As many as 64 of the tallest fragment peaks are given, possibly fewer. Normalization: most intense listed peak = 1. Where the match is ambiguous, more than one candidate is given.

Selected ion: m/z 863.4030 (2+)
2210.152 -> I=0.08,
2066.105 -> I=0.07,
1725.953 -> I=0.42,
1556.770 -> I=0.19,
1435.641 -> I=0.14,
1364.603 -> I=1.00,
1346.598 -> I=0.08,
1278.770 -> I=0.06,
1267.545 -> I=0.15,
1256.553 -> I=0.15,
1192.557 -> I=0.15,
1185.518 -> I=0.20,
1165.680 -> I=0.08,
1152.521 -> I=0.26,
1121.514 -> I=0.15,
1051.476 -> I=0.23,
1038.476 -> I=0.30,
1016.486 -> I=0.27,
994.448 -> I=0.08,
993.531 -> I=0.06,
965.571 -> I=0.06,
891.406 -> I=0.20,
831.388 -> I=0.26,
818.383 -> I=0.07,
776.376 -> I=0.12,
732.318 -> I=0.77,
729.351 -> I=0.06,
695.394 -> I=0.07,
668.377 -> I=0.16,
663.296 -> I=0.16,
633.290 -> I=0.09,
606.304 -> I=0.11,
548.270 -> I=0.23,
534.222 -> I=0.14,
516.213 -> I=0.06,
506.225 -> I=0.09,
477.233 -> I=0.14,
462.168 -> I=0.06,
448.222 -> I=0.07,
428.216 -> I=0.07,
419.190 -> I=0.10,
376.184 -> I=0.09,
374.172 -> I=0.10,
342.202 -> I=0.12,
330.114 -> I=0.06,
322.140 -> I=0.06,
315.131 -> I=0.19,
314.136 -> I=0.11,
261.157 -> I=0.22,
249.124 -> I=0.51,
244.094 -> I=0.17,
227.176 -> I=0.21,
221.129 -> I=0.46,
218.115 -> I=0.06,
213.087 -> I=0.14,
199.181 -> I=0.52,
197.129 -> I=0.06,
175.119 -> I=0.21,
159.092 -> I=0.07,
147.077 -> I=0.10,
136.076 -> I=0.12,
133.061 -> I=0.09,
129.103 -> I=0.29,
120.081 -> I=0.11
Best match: LIDQAM[Oxidation]FDLDATDNK
Est. probability: 99%
Modified residues: oxidation on M6; Molecular formula: C73H116N18O28S; Explained intensity: 34%; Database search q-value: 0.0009; Protein match: Enolase (eno2, A0ABY3Z4Z2); Protein positions: 89-103; Precursor neutral mass: 1724.791 Da; Order taken from the database: N14-K15
Peak labels:
120.08: immonium F
129.10: y1-H2O
199.18: a2
227.18: b2
261.16: y2
315.13: internal DQA
342.20: b3
376.18: y3
428.22: internal IDQA
462.17: internal DQAM[Oxidation]
477.23: y4
548.27: y5
663.30: y6
776.38: y7
818.38: b7-NH3
891.41: y8
1038.48: y9
1121.51: y10-CH4SO
1185.52: y10
1192.56: y11-CH4SO
1256.55: y11
1435.64: y13-CH4SO

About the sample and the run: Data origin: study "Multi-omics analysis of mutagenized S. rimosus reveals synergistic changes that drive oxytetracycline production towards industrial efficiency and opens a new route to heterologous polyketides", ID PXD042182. Source organism: Streptomyces rimosus subsp. rimosus. Multi-omics comparison of wild-type Streptomyces rimosus with a classical-mutagenesis oxytetracycline hyperproducer, and a derivative in which the oxytetracycline cluster was deleted, grown in mannitol minimal medium. Label-free proteomes were taken during the oxytetracycline production phase (24 h) in biological triplicates. The runs here are MaxQuant peak-list partitions that each contain spectra from all samples. Sample conditions: material: cells. Digest: trypsin. Note that the instrument was Q Exactive HF. Multiply charged fragments may be listed at their singly charged m/z, since the data were charge-deconvoluted.